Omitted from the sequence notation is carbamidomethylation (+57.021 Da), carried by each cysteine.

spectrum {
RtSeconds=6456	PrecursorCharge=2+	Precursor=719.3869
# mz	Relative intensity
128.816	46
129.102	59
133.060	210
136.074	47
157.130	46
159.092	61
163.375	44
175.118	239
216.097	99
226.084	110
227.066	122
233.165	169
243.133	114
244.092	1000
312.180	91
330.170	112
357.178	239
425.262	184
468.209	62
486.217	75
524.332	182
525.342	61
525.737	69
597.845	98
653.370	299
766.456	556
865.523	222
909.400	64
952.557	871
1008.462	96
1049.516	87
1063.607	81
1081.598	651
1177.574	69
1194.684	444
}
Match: DQLESVLEVLHR, probability 99%
Modified residues: none
Formula: C62H104N18O21
Calculated monoisotopic mass: 1436.7623 Da
Error: -2.2 ppm
Share of listed intensity explained: 81%
Bonds covered: 10 of 11
Protein's organism: Homo sapiens
Measured neutral mass: 1436.759 Da
Stretches of unproven order: D1-Q2
Peaks accounted for: 175.118 (y1); 216.097 (a2); 226.084 (b2-H2O); 227.066 (b2-NH3); 243.133 (int. LE); 244.092 (b2); 312.180 (y2); 357.178 (b3); 425.262 (y3); 468.209 (b4-H2O); 486.217 (b4); 524.332 (y4); 597.845 (y10++); 653.370 (y5); 766.456 (y6); 865.523 (y7); 952.557 (y8); 1081.598 (y9); 1194.684 (y10)

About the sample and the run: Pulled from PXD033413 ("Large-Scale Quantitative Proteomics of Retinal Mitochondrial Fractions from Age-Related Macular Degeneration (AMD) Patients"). The sample comes from Homo sapiens. The protein sample was treated with trypsin for digestion. What were the spectra measured on? Orbitrap Fusion Lumos.